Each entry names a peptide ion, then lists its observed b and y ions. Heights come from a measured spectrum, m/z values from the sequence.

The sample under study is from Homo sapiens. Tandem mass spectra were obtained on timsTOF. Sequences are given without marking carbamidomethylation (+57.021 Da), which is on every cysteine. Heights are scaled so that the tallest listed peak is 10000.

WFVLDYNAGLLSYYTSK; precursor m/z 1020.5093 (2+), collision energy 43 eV
334.155	9150 [b2];
335.193	8511 [y3];
498.256	9575 [y4];
546.307	7661 [b4];
661.319	10000 [y5];
661.334	5317 [b5];
748.351	8726 [y6];
861.435	6172 [y7];
1031.541	7236 [y9];
1292.667	2659 [b11];
1494.711	3191 [y13];
1607.795	5215 [y14]

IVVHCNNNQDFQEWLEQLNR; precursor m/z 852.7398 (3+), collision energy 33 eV
289.162	2328 [y2];
312.228	1836 [b3];
386.719	4492 [y6²⁺];
402.246	3411 [y3];
419.205	3345 [b7²⁺];
476.227	2852 [b8²⁺];
479.759	4395 [y7²⁺];
530.305	5835 [y4];
540.256	7671 [b9²⁺];
544.280	3706 [y8²⁺];
597.770	8330 [b10²⁺];
608.309	3508 [y9²⁺];
609.318	2886 [b5];
659.347	10000 [y5];
671.304	6196 [b11²⁺];
681.844	6035 [y10²⁺];
735.333	3213 [b12²⁺];
739.357	2820 [y11²⁺];
772.431	4983 [y6];
799.854	3279 [b13²⁺];
837.404	1705 [b7];
860.408	3081 [y13²⁺];
892.894	5474 [b14²⁺];
949.436	2886 [b15²⁺];
951.447	1344 [b8];
958.510	2491 [y7];
1013.957	2590 [b16²⁺];
1077.987	2197 [b17²⁺];
1079.505	3770 [b9];
1087.553	2491 [y8];
1134.529	1968 [b18²⁺];
1172.530	984 [y18²⁺];
1194.532	951 [b10];
1215.612	2262 [y9];
1341.600	4458 [b11];
1362.680	1836 [y10];
1469.659	1049 [b12];
1477.707	1902 [y11]

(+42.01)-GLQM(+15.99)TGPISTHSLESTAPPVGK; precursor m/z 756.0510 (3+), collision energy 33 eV
213.123	2195 [b2];
662.349	6055 [y13²⁺];
669.393	2032 [y7];
755.864	6421 [b14²⁺];
756.425	5083 [y8];
1027.515	10000 [y20²⁺];
1222.643	3049 [y12];
1323.690	2155 [y13]

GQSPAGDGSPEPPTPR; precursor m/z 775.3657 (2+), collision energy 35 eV
272.172	4756 [y2];
273.119	3076 [b3];
441.209	3635 [b5];
470.272	2866 [y4];
498.231	1678 [b6];
567.325	10000 [y5];
613.258	3113 [b7];
670.279	3916 [b8];
696.367	1853 [y6];
757.311	2343 [b9];
793.420	3147 [y7];
880.452	3147 [y8];
937.474	4231 [y9];
983.406	1224 [b11];
1052.501	2378 [y10];
1080.459	3147 [b12];
1109.522	3740 [y11];
1180.559	1853 [y12];
1277.612	1993 [y13];
1278.560	1538 [b14];
1364.644	1748 [y14]

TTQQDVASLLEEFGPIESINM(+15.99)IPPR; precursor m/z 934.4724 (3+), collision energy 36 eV
369.224	5327 [y3];
482.309	7788 [y4];
574.247	2213 [b5];
673.315	6313 [b6];
744.352	10000 [b7];
831.384	6313 [b8];
856.471	8032 [y7];
944.468	3196 [b9];
1057.552	4753 [b10];
1065.051	7788 [y19²⁺];
1186.595	3936 [b11];
1462.706	3362 [b13]

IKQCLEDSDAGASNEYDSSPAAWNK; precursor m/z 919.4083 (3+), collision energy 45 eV
580.766	10000 [b10²⁺];
734.821	5723 [y13²⁺];
770.339	5410 [y14²⁺];
798.850	5659 [y15²⁺];
975.453	2327 [y9];
1084.458	5283 [b20²⁺];
1160.525	4905 [b10];
1288.584	4341 [b12];
1375.616	2201 [b13]

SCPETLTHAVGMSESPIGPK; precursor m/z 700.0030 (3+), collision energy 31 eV
248.070	4541 [b2];
301.187	4504 [y3];
473.239	3740 [y9²⁺];
474.165	2825 [b4];
499.224	3015 [b9²⁺];
511.324	2634 [y5];
548.758	3855 [b10²⁺];
577.269	3740 [b11²⁺];
598.356	1908 [y6];
655.332	3015 [y13²⁺];
688.297	801 [b6];
705.856	3970 [y14²⁺];
727.398	3206 [y7];
812.922	4734 [y16²⁺];
814.430	2786 [y8];
877.443	5039 [y17²⁺];
925.969	10000 [y18²⁺];
927.922	1718 [b18²⁺];
945.471	2061 [y9];
1002.492	840 [y10];
1101.561	1832 [y11];
1153.531	1832 [b11];
1172.598	1412 [y12];
1309.657	1335 [y13]

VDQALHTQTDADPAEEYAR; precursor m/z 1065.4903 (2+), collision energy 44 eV
343.161	10000 [b3];
409.219	7397 [y3];
765.389	5752 [b7];
835.394	8491 [y7];
1109.522	6025 [b10];
1237.533	8491 [y11]

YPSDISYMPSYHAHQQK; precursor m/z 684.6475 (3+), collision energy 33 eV
261.123	2408 [b2];
374.696	2974 [y6²⁺];
403.230	1229 [y3];
463.182	1990 [b4];
499.744	2040 [y8²⁺];
540.289	2974 [y4];
548.270	10000 [y9²⁺];
576.266	1597 [b5];
611.326	1278 [y5];
613.790	3342 [y10²⁺];
663.298	2113 [b6];
695.322	1278 [y11²⁺];
738.838	3193 [y12²⁺];
748.385	3489 [y6];
756.827	1892 [b13²⁺];
795.380	1744 [y13²⁺];
826.362	909 [b7];
852.894	2507 [y14²⁺];
896.410	3662 [y15²⁺];
911.448	663 [y7];
944.936	2900 [y16²⁺];
957.402	1032 [b8];
998.480	1327 [y8];
1095.533	1892 [y9];
1141.487	1450 [b10];
1226.573	1941 [y10];
1304.550	1351 [b11];
1476.669	1057 [y12]

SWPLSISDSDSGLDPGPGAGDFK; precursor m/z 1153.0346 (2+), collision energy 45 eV
274.119	9028 [b2];
294.181	8052 [y2];
371.171	7432 [b3];
466.230	6636 [y4];
484.255	3716 [b4];
537.267	10000 [y5];
571.287	4602 [b5];
684.372	6108 [b6];
691.341	2744 [y7];
771.404	4778 [b7];
845.415	5752 [y9];
886.430	5132 [b8];
1073.526	3806 [y11];
1130.548	2744 [y12];
1175.521	5752 [b11];
1217.580	8672 [y13];
1332.607	6816 [y14];
1419.639	2389 [y15];
1460.654	8140 [b14]